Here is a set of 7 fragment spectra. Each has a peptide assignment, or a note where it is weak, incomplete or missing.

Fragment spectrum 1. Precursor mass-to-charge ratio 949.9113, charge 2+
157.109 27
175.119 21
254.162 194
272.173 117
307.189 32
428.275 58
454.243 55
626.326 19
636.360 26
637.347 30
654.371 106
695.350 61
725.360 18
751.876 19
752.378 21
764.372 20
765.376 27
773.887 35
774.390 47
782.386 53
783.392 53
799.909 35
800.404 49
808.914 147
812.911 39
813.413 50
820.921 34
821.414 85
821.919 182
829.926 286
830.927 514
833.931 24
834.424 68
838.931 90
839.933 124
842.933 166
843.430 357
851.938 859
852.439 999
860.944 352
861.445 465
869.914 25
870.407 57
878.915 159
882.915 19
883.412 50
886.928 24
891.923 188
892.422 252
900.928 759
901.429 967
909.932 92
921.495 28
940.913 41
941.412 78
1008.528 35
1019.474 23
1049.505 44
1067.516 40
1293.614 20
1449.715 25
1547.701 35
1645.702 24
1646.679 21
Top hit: RPAEATS[Phospho]SPTS[Phospho]PERPR
How sure: 50%
Not ruled out: RPAEATSS[Phospho]PTS[Phospho]PERPR, probability 35%; RPAEATS[Phospho]SPT[Phospho]SPERPR, probability 5%
Localization is not certain.
Neutral mass: 1897.808 Da
Interpreted peaks, taking the likeliest candidate:
175.119	y(1) +R
272.173	y(2) +P
428.275	y(3) +R
654.371	y(5) +PE
1019.474	y(8) +PTS[Phospho]
254.162	b(2) +RP
454.243	b(4) +AE
626.326	b(6) +AT
157.109	y(1)-18
636.360	y(5)-18
637.347	y(5)-17
921.495	y(8)-98
1008.528	y(9)-98
1547.701	y(14)-98
307.189	b(3)-18
695.350	b(7)-98
782.386	b(8)-98
900.928	precursor-98^2
940.913	precursor-18^2
783.392	b(8)-98 13C
901.429	precursor-98^2 13C
941.412	precursor-18^2 13C

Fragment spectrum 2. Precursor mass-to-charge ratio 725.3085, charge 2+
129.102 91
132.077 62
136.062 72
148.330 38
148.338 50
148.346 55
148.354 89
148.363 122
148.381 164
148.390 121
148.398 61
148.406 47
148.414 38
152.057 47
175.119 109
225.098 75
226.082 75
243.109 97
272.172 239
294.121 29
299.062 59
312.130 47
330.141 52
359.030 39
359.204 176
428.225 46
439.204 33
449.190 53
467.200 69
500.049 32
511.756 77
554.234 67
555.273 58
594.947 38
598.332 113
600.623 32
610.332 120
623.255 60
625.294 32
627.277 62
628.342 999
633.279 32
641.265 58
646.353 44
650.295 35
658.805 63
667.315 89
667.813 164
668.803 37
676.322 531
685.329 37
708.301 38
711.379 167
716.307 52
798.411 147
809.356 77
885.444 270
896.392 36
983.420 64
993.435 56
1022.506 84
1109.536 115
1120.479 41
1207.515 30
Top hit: NQSHSSPSVS[Phospho]PSR
How sure: 95%
Chemical formula: C54H89N20O25P | Neutral mass: 1448.602 Da
Interpreted peaks:
175.119	y(1) +R
359.204	y(3) +PS
809.356	y(7)
896.392	y(8) +S
983.420	y(9) +S
1120.479	y(10) +H
1207.515	y(11) +S
243.109	b(2) +NQ
330.141	b(3) +S
467.200	b(4) +H
554.234	b(5) +S
641.265	b(6) +S
428.225	y(4)-98
711.379	y(7)-98
798.411	y(8)-98
885.444	y(9)-98
1022.506	y(10)-98
511.756	y(10)-98^2
1109.536	y(11)-98
555.273	y(11)-98^2
225.098	b(2)-18
226.082	b(2)-17
312.130	b(3)-18
449.190	b(4)-18
623.255	b(6)-18
993.435	b(10)-98
439.204	a(4)
676.322	precursor-98^2
716.307	precursor-18^2

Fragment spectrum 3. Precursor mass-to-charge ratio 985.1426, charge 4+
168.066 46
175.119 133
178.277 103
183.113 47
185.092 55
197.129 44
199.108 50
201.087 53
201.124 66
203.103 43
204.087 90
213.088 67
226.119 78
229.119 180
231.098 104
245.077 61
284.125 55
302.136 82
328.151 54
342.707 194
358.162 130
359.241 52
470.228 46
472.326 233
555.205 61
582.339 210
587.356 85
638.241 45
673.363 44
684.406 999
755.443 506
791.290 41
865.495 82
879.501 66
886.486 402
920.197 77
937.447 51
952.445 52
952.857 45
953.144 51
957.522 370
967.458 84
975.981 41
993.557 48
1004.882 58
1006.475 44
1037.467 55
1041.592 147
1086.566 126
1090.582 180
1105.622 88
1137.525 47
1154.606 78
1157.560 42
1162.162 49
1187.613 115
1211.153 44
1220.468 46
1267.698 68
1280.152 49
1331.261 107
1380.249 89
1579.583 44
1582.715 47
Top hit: no peptide assigned
Neutral mass: 3936.541 Da

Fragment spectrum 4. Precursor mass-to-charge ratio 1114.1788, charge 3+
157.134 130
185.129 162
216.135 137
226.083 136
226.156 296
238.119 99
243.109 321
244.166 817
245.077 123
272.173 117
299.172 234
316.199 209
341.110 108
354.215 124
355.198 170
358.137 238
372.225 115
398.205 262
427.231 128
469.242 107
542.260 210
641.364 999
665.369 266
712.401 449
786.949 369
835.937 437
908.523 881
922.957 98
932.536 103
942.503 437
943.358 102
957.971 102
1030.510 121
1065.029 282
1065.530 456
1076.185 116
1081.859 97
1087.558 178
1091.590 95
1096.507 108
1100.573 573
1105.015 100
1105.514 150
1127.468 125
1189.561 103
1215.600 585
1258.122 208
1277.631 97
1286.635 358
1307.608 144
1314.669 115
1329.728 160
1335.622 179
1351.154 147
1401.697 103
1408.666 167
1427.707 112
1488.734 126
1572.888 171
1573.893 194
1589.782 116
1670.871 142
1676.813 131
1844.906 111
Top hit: unknown
Neutral mass: 3339.515 Da

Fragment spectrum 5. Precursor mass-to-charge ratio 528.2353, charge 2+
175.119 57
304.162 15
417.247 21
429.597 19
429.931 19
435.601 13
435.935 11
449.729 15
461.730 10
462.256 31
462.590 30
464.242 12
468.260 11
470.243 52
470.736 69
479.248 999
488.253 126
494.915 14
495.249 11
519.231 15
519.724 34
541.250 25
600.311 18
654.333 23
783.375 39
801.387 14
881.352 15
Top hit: SNRNS[Phospho]IER
How sure: 80%
Not ruled out: S[Phospho]NRNSIER, probability 20%
Localization is not certain.
Neutral mass: 1054.456 Da
Interpreted peaks, taking the likeliest candidate:
175.119	y(1) +R
304.162	y(2) +E
417.247	y(3) +I
881.352	b(7)
600.311	y(5)-98
541.250	b(5)-98
654.333	b(6)-98
783.375	b(7)-98
479.248	precursor-98^2
519.231	precursor-18^2
519.724	precursor-17^2

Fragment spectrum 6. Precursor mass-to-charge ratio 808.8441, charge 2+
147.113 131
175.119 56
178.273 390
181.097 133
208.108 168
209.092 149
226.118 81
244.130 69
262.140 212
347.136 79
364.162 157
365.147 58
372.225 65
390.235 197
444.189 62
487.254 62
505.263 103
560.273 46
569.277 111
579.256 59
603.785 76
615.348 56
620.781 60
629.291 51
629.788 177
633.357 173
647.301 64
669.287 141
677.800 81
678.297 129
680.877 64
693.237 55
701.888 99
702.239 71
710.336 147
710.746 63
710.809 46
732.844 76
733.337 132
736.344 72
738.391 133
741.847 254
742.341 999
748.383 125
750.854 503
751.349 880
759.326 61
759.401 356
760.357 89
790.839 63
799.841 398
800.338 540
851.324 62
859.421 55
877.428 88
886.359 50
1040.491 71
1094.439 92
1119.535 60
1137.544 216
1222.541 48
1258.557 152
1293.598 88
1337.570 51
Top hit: QPSS[Phospho]PYEDKDKDK
How sure: 90%
Not ruled out: QPS[Phospho]SPYEDKDKDK, probability 10%
Localization is not certain.
Chemical formula: C65H102N17O29P | Neutral mass: 1615.674 Da
Interpreted peaks, taking the likeliest candidate:
147.113	y(1) +K
262.140	y(2) +D
390.235	y(3) +K
505.263	y(4) +D
633.357	y(5) +K
748.383	y(6) +D
877.428	y(7) +E
1040.491	y(8) +Y
1137.544	y(9) +P
569.277	y(9)^2
226.118	b(2) +QP
244.130	y(2)-18
372.225	y(3)-18
487.254	y(4)-18
615.348	y(5)-18
859.421	y(7)-18
1119.535	y(9)-18
560.273	y(9)-18^2
603.785	y(10)-98^2
1293.598	y(11)-98
647.301	y(11)-98^2
208.108	b(2)-18
209.092	b(2)-17
886.359	b(8)-98
629.291	b(11)-98^2
799.841	precursor-18^2
800.338	precursor-17^2

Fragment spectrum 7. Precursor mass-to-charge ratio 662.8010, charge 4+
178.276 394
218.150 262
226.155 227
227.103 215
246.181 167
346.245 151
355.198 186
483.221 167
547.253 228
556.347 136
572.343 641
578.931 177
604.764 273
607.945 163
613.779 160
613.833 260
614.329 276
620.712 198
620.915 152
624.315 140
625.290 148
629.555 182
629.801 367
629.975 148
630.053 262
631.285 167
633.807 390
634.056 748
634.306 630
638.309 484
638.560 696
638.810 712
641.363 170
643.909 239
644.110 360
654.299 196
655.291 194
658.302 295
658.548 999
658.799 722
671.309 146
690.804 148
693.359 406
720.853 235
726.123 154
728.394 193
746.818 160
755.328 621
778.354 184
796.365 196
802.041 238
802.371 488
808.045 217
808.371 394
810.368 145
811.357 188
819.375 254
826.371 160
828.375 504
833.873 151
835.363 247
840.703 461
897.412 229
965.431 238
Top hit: KPEEEGSAHQDTAEKNASS[Phospho]PEKAK
How sure: 95%
Chemical formula: C105H171N32O46P | Neutral mass: 2647.175 Da
Interpreted peaks:
218.150	y(2) +AK
346.245	y(3) +K
572.343	y(5) +PE
826.371	y(7) +SS[Phospho]
897.412	y(8) +A
778.354	y(14)^2
631.285	y(17)^3 +AHQ
840.703	y(23)^3
226.155	b(2) +KP
355.198	b(3) +E
828.375	b(8)
965.431	b(9) +H
483.221	b(9)^2
547.253	b(10)^2 +Q
604.764	b(11)^2 +D
655.291	b(12)^2 +T
690.804	b(13)^2 +A
755.328	b(14)^2 +E
819.375	b(15)^2 +K
641.363	y(6)-98
728.394	y(7)-98
833.873	y(15)-17^2
810.368	b(8)-18
811.357	b(8)-17
746.818	b(14)-17^2
638.309	precursor-98^4
658.302	precursor-18^4
658.548	precursor-17^4
227.103	internal-PE
638.560	precursor-98^4 13C
638.810	precursor-98^4 13C2
658.799	precursor-17^4 13C

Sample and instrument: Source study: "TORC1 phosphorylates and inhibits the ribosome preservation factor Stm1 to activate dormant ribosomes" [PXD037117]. The study's record names Saccharomyces cerevisiae and Homo sapiens. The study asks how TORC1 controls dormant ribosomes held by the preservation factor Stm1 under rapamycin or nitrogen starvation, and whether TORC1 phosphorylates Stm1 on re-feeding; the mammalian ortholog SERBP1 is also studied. Instrument | Orbitrap Fusion Lumos.